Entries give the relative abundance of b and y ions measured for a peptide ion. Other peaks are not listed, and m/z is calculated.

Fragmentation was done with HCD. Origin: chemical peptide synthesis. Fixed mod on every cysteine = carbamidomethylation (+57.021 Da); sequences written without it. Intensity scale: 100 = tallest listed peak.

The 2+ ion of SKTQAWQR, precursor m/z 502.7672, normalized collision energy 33
175.119;17 [y(1)]
216.134;31 [b(2)]
303.178;4 [y(2)]
317.182;6 [b(3)]
459.251;9 [y(7)(2+)]
560.294;28 [y(4)]
688.353;35 [y(5)]
789.400;100 [y(6)]

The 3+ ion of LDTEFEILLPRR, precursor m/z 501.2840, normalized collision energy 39
175.119;100 [y(1)]
214.640;4 [y(3)(2+)]
229.118;46 [b(2)]
271.182;9 [y(4)(2+)]
327.724;11 [y(5)(2+)]
330.166;5 [b(3)]
384.266;45 [y(6)(2+)]
428.273;41 [y(3)]
448.787;23 [y(7)(2+)]
522.322;95 [y(8)(2+)]
541.357;18 [y(4)]
586.843;29 [y(9)(2+)]
637.367;88 [y(10)(2+)]
654.441;26 [y(5)]
664.366;3 [b(11)(2+)]
694.880;68 [y(11)(2+)]
735.320;3 [b(6)]
767.525;17 [y(6)]
896.568;10 [y(7)]
1043.636;5 [y(8)]

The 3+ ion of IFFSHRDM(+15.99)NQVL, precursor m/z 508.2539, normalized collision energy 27
132.102;18 [y(1)]
231.170;3 [y(2)]
261.160;7 [b(2)]
582.766;19 [b(9)(2+)]
631.801;2 [y(10)(2+)]
632.319;2 [b(5)]
646.796;100 [b(10)(2+)]
696.330;21 [b(11)(2+)]
705.335;2 [y(11)(2+)]
788.420;1 [b(6)]

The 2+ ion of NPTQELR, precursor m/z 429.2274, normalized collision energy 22
175.119;10 [y(1)]
212.103;18 [b(2)]
288.203;16 [y(2)]
313.151;4 [b(3)]
323.680;16 [y(5)(2+)]
372.206;100 [y(6)(2+)]
417.246;22 [y(3)]
545.304;33 [y(4)]
646.352;31 [y(5)]
743.405;4 [y(6)]

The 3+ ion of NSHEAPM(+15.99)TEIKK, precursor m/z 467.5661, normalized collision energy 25
147.113;30 [y(1)]
194.650;3 [y(3)(2+)]
202.082;23 [b(2)]
270.114;4 [b(5)(2+)]
275.208;11 [y(2)]
309.695;12 [y(5)(2+)]
318.640;67 [b(6)(2+)]
339.141;6 [b(3)]
388.292;32 [y(3)]
392.158;41 [b(7)(2+)]
431.739;70 [y(7)(2+)]
442.682;13 [b(8)(2+)]
517.334;33 [y(4)]
531.779;20 [y(9)(2+)]
539.221;86 [b(5)]
600.308;86 [y(10)(2+)]
618.382;100 [y(5)]
627.793;6 [b(11)(2+)]
636.274;4 [b(6)]
643.824;20 [y(11)(2+)]
765.417;16 [y(6)]
783.309;11 [b(7)]
862.470;6 [y(7)]
933.507;5 [y(8)]
1013.399;4 [b(9)]
1126.483;5 [b(10)]

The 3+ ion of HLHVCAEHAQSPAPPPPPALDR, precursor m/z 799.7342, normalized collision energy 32
175.119;17 [y(1)]
251.150;59 [b(2)]
286.164;3 [y(5)(2+)]
324.158;3 [b(5)(2+)]
334.690;16 [y(6)(2+)]
383.216;34 [y(7)(2+)]
388.209;8 [b(3)]
424.198;7 [b(7)(2+)]
431.743;47 [y(8)(2+)]
480.269;67 [y(9)(2+)]
487.278;6 [b(4)]
492.727;31 [b(8)(2+)]
528.246;22 [b(9)(2+)]
571.320;13 [y(5)]
592.275;26 [b(10)(2+)]
635.791;28 [b(11)(2+)]
647.308;3 [b(5)]
668.373;25 [y(6)]
684.317;6 [b(12)(2+)]
718.345;7 [b(6)]
719.836;21 [b(13)(2+)]
765.425;60 [y(7)]
775.907;3 [y(15)(2+)]
847.388;25 [b(7)]
862.478;59 [y(8)]
959.531;100 [y(9)]
984.447;11 [b(8)]
1030.568;14 [y(10)]
1055.484;16 [b(9)]
1074.026;11 [y(20)(2+)]
1127.621;55 [y(11)]
1183.542;8 [b(10)]
1214.653;23 [y(12)]
1270.575;5 [b(11)]
1342.711;4 [y(13)]
1413.749;6 [y(14)]
1438.664;16 [b(13)]
1550.807;2 [y(15)]

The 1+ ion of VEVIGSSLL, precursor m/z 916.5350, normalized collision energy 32
229.118;92 [b(2)]
245.186;7 [y(2)]
328.187;100 [b(3)]
332.218;2 [y(3)]
441.271;13 [b(4)]
476.271;4 [y(5)]
498.292;11 [b(5)]
585.324;4 [b(6)]
589.356;11 [y(6)]
672.356;6 [b(7)]
688.424;2 [y(7)]
785.440;2 [b(8)]

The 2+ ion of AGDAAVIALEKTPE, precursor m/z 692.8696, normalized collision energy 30
129.066;1 [b(2)]
148.060;4 [y(1)]
244.093;17 [b(3)]
245.113;100 [y(2)]
315.130;23 [b(4)]
346.161;13 [y(3)]
386.167;33 [b(5)]
474.256;12 [y(4)]
485.235;31 [b(6)]
571.327;1 [y(11)(2+)]
598.320;12 [b(7)]
603.298;9 [y(5)]
669.357;9 [b(8)]
716.383;9 [y(6)]
782.441;4 [b(9)]
787.420;17 [y(7)]
900.504;18 [y(8)]
911.483;3 [b(10)]
999.572;6 [y(9)]
1039.578;2 [b(11)]
1070.609;3 [y(10)]
1140.626;21 [b(12)]
1141.646;10 [y(11)]

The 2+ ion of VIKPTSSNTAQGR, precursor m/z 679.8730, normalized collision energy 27
213.160;5 [b(2)]
341.255;4 [b(3)]
509.749;9 [y(10)(2+)]
573.797;58 [y(11)(2+)]
630.339;3 [y(12)(2+)]
733.359;2 [y(7)]
820.391;2 [y(8)]
921.438;3 [y(9)]
1018.491;100 [y(10)]
1146.586;5 [y(11)]

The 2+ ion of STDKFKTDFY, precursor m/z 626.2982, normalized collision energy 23
182.081;27 [y(1)]
189.087;29 [b(2)]
304.114;9 [b(3)]
329.150;49 [y(2)]
432.209;16 [b(4)]
444.177;3 [y(3)]
462.227;16 [b(8)(2+)]
474.745;14 [y(7)(2+)]
532.258;38 [y(8)(2+)]
535.761;100 [b(9)(2+)]
545.224;5 [y(4)]
579.277;19 [b(5)]
582.782;16 [y(9)(2+)]
673.319;19 [y(5)]
707.372;16 [b(6)]
808.420;11 [b(7)]
820.388;40 [y(6)]
923.447;40 [b(8)]
948.483;16 [y(7)]
1063.510;24 [y(8)]
1070.515;18 [b(9)]

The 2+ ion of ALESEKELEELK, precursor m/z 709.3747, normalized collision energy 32
147.113;62 [y(1)]
185.128;100 [b(2)]
260.197;73 [y(2)]
314.171;20 [b(3)]
389.239;17 [y(3)]
401.203;8 [b(4)]
444.755;6 [y(7)(2+)]
509.277;2 [y(8)(2+)]
515.259;3 [b(9)(2+)]
518.282;17 [y(4)]
530.246;7 [b(5)]
552.793;36 [y(9)(2+)]
579.780;2 [b(10)(2+)]
617.314;49 [y(10)(2+)]
631.366;23 [y(5)]
658.341;4 [b(6)]
673.856;29 [y(11)(2+)]
760.409;27 [y(6)]
787.383;14 [b(7)]
888.504;32 [y(7)]
900.467;9 [b(8)]
1017.546;15 [y(8)]
1029.510;12 [b(9)]
1104.578;42 [y(9)]
1158.552;18 [b(10)]
1233.621;36 [y(10)]
1271.637;5 [b(11)]

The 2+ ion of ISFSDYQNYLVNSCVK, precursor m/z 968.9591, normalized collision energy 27
147.113;11 [y(1)]
201.123;16 [b(2)]
246.181;7 [y(2)]
348.192;4 [b(3)]
406.212;13 [y(3)]
435.224;7 [b(4)]
493.244;36 [y(4)]
550.251;18 [b(5)]
607.287;100 [y(5)]
612.806;2 [y(10)(2+)]
694.337;3 [y(11)(2+)]
706.355;70 [y(6)]
713.314;8 [b(6)]
795.367;2 [y(13)(2+)]
819.439;72 [y(7)]
841.373;9 [b(7)]
868.901;10 [y(14)(2+)]
912.417;4 [y(15)(2+)]
955.416;7 [b(8)]
982.503;43 [y(8)]
1096.546;69 [y(9)]
1118.479;11 [b(9)]
1224.604;49 [y(10)]
1231.563;5 [b(10)]
1330.631;4 [b(11)]
1387.667;31 [y(11)]
1444.674;2 [b(12)]
1502.694;20 [y(12)]
1589.726;24 [y(13)]
1736.795;4 [y(14)]
1823.827;2 [y(15)]